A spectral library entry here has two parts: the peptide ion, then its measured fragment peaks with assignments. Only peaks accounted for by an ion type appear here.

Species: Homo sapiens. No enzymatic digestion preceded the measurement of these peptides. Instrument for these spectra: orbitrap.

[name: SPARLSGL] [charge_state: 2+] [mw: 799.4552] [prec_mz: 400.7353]
60.045(15) "a1"
70.066(39) "Imm-P"
86.097(37) "Imm-L/I"
132.102(19) "y1"
141.102(3) "int PA-CO"
157.097(28) "a2"
169.098(1) "int PA"
185.092(10) "b2"
189.123(13) "y2"
263.160(4) "b5^2+"
276.155(2) "y3"
325.199(1) "int PAR"
348.212(2) "y7-H2O^2+"
412.230(7) "b4"
438.284(1) "int PARL"
497.318(1) "a5"
525.315(6) "b5"
545.339(9) "y5"
582.337(9) "int PARLSG"
584.348(5) "a6"
594.331(1) "b6-H2O"
612.345(7) "b6"
616.377(66) "y6"
641.374(2) "a7"
669.364(11) "b7"
713.428(100) "y7"
Certainty: 0.99

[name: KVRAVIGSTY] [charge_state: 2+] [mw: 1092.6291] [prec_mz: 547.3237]
84.082(47) "Imm-K-NH3"
86.097(87) "Imm-L/I"
112.088(3) "Imm-R-NH3"
136.076(96) "Imm-Y"
161.092(4) "int ST-CO"
171.077(5) "int ST-H2O"
171.113(6) "int AV"
182.082(100) "y1"
189.087(11) "int ST"
265.119(21) "y2-H2O"
283.129(59) "y2"
526.382(6) "a5"
554.378(22) "b5"
639.465(19) "a6"
667.464(38) "b6"
707.456(6) "b7-NH3"
724.483(46) "b7"
783.521(15) "a8"
793.506(49) "b8-H2O"
811.515(41) "b8"
866.472(4) "y8"
884.571(13) "a9"
894.557(39) "b9-H2O"
912.570(13) "b9"
965.537(6) "y9"
Certainty: 0.99

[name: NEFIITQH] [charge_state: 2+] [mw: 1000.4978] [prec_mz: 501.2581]
74.061(4) "Imm-T"
84.045(10) "Imm-E-H2O"
86.097(73) "Imm-L/I"
87.056(25) "a1"
101.071(9) "Imm-Q"
102.056(27) "Imm-E"
110.072(30) "Imm-H"
120.081(52) "Imm-F"
156.077(100) "y1"
199.181(5) "int II-CO"
215.139(5) "int IT"
216.098(73) "a2"
226.083(33) "b2-H2O"
227.176(8) "int II"
230.114(8) "int TQ"
233.165(16) "int FI-CO"
244.093(70) "b2"
261.160(20) "int FI"
266.125(14) "y2-H2O"
267.109(28) "y2-NH3"
284.136(15) "y2"
325.188(5) "int ITQ-H2O"
343.200(5) "int ITQ"
367.174(4) "y3-H2O"
368.157(5) "y3-NH3"
374.135(10) "b3-NH3"
374.246(6) "int FII"
385.183(60) "y3"
391.162(52) "b3"
480.257(8) "y4-H2O"
498.268(56) "y4"
611.352(36) "y5"
758.420(29) "y6"
Certainty: 0.99

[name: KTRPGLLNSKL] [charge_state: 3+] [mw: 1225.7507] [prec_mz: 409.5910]
86.096(100) "Imm-L/I"
101.108(3) "a1"
132.102(29) "y1"
260.198(9) "y2"
347.228(4) "y3"
386.253(2) "b3"
432.260(9) "b8-NH3^2+"
461.273(10) "y4"
475.777(4) "b9-NH3^2+"
523.299(4) "b5-NH3"
541.323(5) "y10-NH3^2+"
557.339(4) "y5-NH3"
574.351(3) "y5"
636.384(26) "b6-NH3"
653.410(6) "b6"
749.466(15) "b7-NH3"
766.497(3) "b7"
841.513(3) "y8"
863.514(8) "b8-NH3"
880.532(9) "b8"
950.541(3) "b9-NH3"
967.574(8) "b9"
1098.662(19) "y10"
1226.761(39) "p"
Certainty: 0.99

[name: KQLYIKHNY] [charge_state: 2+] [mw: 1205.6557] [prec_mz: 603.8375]
84.081(100) "Imm-K-NH3"
101.072(8) "Imm-Q"
101.108(9) "a1"
110.072(28) "Imm-H"
136.076(39) "Imm-Y"
182.082(12) "y1"
239.151(13) "b2-H2O"
240.134(14) "b2-NH3"
257.162(3) "b2"
279.098(7) "y2-NH3"
296.126(10) "y2"
353.217(4) "b3-NH3"
370.248(5) "b3"
416.153(2) "y3-NH3"
433.182(36) "y3"
533.303(2) "b4"
544.258(3) "y4-NH3"
561.277(12) "y4"
646.391(4) "b5"
657.345(3) "y5-NH3"
674.364(6) "y5"
820.411(3) "y6-NH3"
837.420(8) "y6"
893.546(3) "b7-H2O"
933.499(3) "y7-NH3"
950.504(14) "y7"
1061.545(5) "y8-NH3"
Certainty: 0.99